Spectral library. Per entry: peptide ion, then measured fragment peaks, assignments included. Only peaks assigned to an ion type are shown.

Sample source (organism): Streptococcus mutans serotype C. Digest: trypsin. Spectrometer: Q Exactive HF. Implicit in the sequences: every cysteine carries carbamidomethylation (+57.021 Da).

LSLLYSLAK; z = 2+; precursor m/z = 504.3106
84.081 11 immonium K-NH3
86.097 100 immonium L/I
129.102 12 y1-H2O
130.087 5 y1-NH3
136.075 18 immonium Y
147.112 8 y1
173.128 15 a2
183.113 4 b2-H2O
199.180 5 internal-LL-CO
200.140 2 y2-H2O
201.123 15 b2
218.150 7 y2
227.176 2 internal-LL
296.196 8 b3-H2O
314.208 4 b3
331.233 5 y3
346.176 6 internal-LYS-H2O
364.185 2 internal-LYS
418.264 9 y4
477.273 2 internal-SLLY
563.314 1 y5-H2O
581.328 18 y5
694.413 13 y6
807.499 7 y7
894.525 8 y8
Est. probability: 99%

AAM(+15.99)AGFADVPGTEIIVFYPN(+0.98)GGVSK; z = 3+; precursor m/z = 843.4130
226.120 5 b3-CH4SO
234.145 6 y2
290.118 5 b3
385.173 15 internal-PGTE
447.257 21 y5
501.242 7 b6-CH4SO
562.280 14 y6
565.248 7 b6
636.277 6 b7
641.329 6 y7-H2O
659.335 100 y7
786.378 6 b9-CH4SO
804.387 6 y8-H2O
822.397 22 y8
850.366 31 b9
969.478 32 y9
1068.528 19 y10
1234.535 8 b13
1347.636 6 b14
Est. probability: 99%

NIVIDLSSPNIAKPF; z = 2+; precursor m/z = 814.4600
120.081 8 immonium F
200.139 100 a2
212.103 9 internal-PN
228.133 84 b2
263.138 54 y2
299.169 6 internal-NIA
325.186 17 internal-PNI
327.201 49 b3
391.232 7 y3
396.220 25 internal-PNIA
412.217 5 internal-SPNI
462.268 6 y4
524.316 15 internal-PNIAK
786.452 14 y7
873.471 4 y8
960.511 7 y9
1188.615 16 y11
1301.698 14 y12
Est. probability: 99%

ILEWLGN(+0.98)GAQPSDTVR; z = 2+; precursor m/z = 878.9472
159.091 17 immonium W
171.113 4 internal-LG
173.130 4 internal-TV-CO
175.119 26 y1
199.181 26 a2
201.124 6 internal-TV
227.175 27 b2
243.135 9 internal-LE
272.177 10 internal-WL-CO
288.135 4 internal-EW-CO
300.170 5 internal-WL
316.132 10 internal-EW
356.219 18 b3
375.235 24 y3
429.215 19 internal-LEW
655.381 5 b5
657.319 4 y6-NH3
674.348 44 y6
785.371 4 y7-NH3
802.404 13 y7
873.439 10 y8
930.462 48 y9
1045.487 22 y10
1085.485 3 y11-NH3
1102.513 100 y11
1215.595 40 y12
1401.673 9 y13
Est. probability: 99%